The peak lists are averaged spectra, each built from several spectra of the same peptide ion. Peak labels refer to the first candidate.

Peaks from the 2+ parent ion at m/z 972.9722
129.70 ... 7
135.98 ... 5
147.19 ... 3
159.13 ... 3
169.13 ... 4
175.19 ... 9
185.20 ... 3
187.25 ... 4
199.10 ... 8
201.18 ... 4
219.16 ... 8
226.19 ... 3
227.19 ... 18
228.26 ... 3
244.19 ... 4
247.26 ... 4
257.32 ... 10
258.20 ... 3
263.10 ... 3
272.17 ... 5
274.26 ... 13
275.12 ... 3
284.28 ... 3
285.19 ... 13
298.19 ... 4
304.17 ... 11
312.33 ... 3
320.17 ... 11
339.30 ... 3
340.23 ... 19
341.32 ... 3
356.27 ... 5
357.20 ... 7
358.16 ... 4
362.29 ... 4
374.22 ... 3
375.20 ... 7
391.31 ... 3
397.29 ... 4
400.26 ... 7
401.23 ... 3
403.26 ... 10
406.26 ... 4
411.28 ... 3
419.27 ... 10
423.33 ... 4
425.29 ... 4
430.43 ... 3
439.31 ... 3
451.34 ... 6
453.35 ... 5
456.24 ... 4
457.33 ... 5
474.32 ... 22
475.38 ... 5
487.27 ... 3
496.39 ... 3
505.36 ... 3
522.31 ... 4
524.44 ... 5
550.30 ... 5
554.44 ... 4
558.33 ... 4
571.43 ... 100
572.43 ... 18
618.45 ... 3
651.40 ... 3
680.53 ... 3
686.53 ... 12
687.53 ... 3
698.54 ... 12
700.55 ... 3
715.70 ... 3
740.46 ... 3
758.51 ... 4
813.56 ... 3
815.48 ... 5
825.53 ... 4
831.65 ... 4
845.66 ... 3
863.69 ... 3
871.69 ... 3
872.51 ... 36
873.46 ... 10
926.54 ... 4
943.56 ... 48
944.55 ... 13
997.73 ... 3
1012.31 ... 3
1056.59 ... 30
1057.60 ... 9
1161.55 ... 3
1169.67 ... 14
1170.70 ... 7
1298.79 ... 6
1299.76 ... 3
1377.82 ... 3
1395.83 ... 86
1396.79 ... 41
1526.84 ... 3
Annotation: 175.19 y1+, 219.16 a2+, 247.26 b2+, 257.32 y2-NH3+, 274.26 y2+, 362.29 b3+, 391.31 a4+, 403.26 y3+, 419.27 b4+, 456.24 y4-H2O+, 457.33 y4-NH3+, 474.32 y4+, 475.38 y4+ isotope, 522.31 a5+, 550.30 b5+, 554.44 y5-NH3+, 571.43 y5+, 572.43 y5+ isotope, 686.53 y6+, 687.53 y6+ isotope, 698.54 y13++, 758.51 b7-H2O+, 815.48 y7+, 872.51 y8+, 873.46 y8+ isotope, 926.54 y9-NH3+, 943.56 y9+, 944.55 y9+ isotope, 1056.59 y10+, 1057.60 y10+ isotope, 1169.67 y11+, 1170.70 y11+ isotope, 1298.79 y12+, 1299.76 y12+ isotope, 1377.82 y13-H2O+, 1395.83 y13+, 1396.79 y13+ isotope, 1526.84 y14+
Best candidate: VFDGMPELLAGEDPAEVR
P(correct): 0.99
Modifications: none | Order taken from the database: V1-F2

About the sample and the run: The sample was obtained from Zea mays. MS/MS fragmentation: HCD. Fragment tolerance: 0.5 m/z.